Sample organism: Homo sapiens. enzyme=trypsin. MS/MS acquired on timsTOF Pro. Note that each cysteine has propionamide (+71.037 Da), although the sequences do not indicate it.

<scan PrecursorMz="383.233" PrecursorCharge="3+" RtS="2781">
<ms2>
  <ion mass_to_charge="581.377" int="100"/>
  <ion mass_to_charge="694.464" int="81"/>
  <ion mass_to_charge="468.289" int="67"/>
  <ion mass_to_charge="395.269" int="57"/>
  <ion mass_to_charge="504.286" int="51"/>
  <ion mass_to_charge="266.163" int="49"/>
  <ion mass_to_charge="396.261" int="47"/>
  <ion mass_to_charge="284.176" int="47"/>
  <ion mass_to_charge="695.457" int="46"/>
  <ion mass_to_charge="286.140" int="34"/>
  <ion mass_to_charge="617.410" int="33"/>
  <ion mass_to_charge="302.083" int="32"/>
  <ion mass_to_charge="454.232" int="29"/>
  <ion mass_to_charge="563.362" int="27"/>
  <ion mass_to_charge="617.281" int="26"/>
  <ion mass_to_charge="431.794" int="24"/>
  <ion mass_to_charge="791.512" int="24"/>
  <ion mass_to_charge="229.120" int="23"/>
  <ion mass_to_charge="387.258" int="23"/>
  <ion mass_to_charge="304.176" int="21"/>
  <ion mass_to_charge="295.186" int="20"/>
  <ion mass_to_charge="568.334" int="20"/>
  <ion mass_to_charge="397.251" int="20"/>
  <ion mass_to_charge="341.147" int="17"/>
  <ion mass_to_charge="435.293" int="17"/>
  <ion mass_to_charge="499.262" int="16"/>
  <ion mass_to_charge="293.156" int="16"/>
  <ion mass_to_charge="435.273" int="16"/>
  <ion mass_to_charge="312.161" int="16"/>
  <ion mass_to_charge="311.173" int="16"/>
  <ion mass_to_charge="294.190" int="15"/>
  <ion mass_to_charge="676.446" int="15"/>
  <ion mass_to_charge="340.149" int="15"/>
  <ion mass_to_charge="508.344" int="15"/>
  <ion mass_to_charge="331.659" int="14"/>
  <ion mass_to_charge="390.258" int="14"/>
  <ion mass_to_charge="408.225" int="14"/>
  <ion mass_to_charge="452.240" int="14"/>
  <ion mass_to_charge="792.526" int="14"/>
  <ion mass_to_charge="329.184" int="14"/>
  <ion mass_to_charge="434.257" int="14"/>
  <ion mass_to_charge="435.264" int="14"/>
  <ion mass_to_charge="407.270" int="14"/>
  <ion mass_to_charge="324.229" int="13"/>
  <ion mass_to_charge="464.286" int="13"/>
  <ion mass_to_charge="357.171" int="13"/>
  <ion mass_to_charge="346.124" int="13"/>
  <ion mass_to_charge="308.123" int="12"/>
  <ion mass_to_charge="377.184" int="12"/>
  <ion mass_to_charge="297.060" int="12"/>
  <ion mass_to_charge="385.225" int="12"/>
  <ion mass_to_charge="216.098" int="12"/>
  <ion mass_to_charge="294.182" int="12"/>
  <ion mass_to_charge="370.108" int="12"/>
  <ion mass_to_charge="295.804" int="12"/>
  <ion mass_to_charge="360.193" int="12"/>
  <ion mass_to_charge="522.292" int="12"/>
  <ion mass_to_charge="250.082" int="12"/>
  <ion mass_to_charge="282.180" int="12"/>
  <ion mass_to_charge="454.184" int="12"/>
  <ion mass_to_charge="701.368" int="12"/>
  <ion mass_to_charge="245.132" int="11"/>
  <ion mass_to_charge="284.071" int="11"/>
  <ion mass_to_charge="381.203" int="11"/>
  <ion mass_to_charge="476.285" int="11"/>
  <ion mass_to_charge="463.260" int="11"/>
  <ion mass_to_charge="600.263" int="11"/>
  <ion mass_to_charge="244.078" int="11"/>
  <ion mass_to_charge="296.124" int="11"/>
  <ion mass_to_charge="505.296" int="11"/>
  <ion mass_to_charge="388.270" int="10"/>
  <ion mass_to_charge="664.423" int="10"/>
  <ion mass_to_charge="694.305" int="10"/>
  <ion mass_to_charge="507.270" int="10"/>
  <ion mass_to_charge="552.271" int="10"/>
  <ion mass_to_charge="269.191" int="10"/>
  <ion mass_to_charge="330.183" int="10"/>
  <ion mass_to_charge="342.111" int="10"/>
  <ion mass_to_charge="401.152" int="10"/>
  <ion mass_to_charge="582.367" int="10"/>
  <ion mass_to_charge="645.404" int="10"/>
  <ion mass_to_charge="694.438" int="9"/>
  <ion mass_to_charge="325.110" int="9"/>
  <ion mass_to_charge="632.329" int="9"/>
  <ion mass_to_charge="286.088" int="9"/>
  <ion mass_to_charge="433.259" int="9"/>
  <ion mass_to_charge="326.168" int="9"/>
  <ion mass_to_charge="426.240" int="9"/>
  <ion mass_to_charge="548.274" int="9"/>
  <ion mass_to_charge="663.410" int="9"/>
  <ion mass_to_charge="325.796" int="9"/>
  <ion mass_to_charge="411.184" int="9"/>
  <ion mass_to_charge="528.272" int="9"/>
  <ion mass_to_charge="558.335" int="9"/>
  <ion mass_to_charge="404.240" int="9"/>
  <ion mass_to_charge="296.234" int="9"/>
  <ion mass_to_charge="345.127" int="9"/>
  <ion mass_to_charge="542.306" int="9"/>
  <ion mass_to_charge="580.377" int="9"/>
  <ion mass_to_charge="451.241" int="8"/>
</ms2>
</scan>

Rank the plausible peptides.
LDGAPLIAIHK (0.99)

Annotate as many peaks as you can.
284.176 is y2 | 397.251 is y3 | 468.289 is y4 | 581.377 is y5 | 694.464 is y6 | 791.512 is y7 | 396.261 is y7++ | 229.120 is b2 | 286.140 is b3 | 357.171 is b4 | 454.232 is b5 | 266.163 is y2-H2O | 329.184 is a4 | 282.180 is int. APL | 324.229 is int. PLI | 341.147 is int. DGAP | 395.269 is int. APLI | 435.273 is int. IAIH | 645.404 is int. PLIAIH